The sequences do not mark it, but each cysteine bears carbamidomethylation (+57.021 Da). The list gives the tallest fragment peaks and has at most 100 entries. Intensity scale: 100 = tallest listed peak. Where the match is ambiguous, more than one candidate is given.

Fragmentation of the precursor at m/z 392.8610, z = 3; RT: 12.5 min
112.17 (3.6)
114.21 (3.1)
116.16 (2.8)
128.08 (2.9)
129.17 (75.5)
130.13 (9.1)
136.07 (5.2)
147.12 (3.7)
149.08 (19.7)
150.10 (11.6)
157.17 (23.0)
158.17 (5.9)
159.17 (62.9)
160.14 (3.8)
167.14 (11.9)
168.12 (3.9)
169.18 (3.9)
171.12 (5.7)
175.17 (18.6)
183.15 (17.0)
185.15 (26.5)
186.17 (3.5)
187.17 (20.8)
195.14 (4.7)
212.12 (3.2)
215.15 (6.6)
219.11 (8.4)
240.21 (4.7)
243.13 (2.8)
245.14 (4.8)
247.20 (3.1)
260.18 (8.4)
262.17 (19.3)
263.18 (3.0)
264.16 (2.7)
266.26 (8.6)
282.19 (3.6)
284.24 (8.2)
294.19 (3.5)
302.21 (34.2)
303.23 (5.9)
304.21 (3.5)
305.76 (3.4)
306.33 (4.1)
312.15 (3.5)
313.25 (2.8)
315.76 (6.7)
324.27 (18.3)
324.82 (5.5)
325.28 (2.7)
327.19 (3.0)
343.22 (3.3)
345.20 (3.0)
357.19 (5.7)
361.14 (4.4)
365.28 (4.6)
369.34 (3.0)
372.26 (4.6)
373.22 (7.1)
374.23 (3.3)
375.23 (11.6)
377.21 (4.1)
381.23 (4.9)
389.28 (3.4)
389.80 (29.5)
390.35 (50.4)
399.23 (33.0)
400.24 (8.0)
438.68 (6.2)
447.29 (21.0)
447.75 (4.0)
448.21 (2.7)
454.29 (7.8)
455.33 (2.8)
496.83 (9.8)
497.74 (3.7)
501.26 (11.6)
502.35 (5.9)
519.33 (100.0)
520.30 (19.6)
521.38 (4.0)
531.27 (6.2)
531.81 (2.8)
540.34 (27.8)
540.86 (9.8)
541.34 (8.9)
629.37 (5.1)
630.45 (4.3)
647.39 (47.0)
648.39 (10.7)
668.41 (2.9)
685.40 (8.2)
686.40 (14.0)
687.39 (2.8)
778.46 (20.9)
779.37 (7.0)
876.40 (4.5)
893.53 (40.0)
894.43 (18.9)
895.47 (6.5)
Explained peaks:
* 175.17 = y(1) +R
* 262.17 = y(2) +S
* 390.35 = y(3) +Q
* 519.33 = y(4) +E
* 647.39 = y(5) +K
* 324.27 = y(5)^2
* 778.46 = y(6) +M
* 389.80 = y(6)^2
* 893.53 = y(7) +D
* 447.29 = y(7)^2
* 496.83 = y(8)^2 +V
* 540.34 = y(9)^2 +S
* 185.15 = b(2) +PS
* 284.24 = b(3) +V
* 399.23 = b(4) +D
* 245.14 = y(2)-17
* 372.26 = y(3)-18
* 373.22 = y(3)-17
* 501.26 = y(4)-18
* 167.14 = b(2)-18
* 157.17 = a(2) or y(1)-18
* 260.18 = y(4)^2 or y(6)^3
* 400.24 = b(4) M+1
* 520.30 = y(4) M+1
* 648.39 = y(5) M+1
* 779.37 = y(6) M+1
* 894.43 = y(7) M+1
Best candidate: PSVDMKEQSR
Conf.: 99%
Other candidates: none
PTMs: none | Bond coverage: 9 of 9 | Source protein: Serine/arginine repetitive matrix protein 2 (Srrm2, Q8BTI8) | Taxon: Mus musculus | Precursor neutral mass: 1175.561 Da

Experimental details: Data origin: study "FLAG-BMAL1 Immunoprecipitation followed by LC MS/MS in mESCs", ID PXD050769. Source organism: Mus musculus. Sample conditions: strain: embryonic stem cells; material: nuclear extract; genotype: FLAG-BMAL1 expressing; treatment: anti-FLAG immunoprecipitation; extract: anti-FLAG pull-down, on-bead tryptic digest. Digested with trypsin. These are HCD spectra acquired on LTQ Orbitrap. The fragment scans are low resolution (about ±0.5 m/z).